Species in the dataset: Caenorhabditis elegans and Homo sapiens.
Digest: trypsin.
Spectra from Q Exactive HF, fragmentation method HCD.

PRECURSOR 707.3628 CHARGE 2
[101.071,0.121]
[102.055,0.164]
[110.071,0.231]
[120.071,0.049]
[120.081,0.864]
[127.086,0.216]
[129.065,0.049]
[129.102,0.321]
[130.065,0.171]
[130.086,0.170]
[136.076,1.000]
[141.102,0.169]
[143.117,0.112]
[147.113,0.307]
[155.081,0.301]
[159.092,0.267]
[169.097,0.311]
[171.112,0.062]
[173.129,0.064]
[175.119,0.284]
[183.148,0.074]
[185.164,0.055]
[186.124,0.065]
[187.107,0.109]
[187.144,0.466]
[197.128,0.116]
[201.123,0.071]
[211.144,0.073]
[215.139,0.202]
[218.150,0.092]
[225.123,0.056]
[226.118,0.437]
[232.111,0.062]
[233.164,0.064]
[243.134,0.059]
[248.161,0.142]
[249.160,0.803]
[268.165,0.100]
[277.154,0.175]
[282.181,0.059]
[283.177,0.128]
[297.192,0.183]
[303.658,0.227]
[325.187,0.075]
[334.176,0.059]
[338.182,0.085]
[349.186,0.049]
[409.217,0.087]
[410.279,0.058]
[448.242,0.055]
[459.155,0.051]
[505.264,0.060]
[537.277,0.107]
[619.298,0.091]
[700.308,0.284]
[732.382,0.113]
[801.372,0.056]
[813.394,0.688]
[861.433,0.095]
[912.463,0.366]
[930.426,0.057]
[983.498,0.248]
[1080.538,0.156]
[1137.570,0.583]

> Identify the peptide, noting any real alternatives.
YLGPAVLM[Dioxidation]QAYR 90%

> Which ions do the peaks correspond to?
101.071 imm Q, 136.076 imm Y, 175.119 y1, 226.118 int GPA, 249.160 a2, 268.165 int LGP, 277.154 b2, 325.187 int GPAV, 334.176 b3, 338.182 y2, 409.217 y3, 537.277 y4, 700.308 y5, 813.394 y6, 912.463 y7, 983.498 y8, 1080.538 y9, 1137.570 y10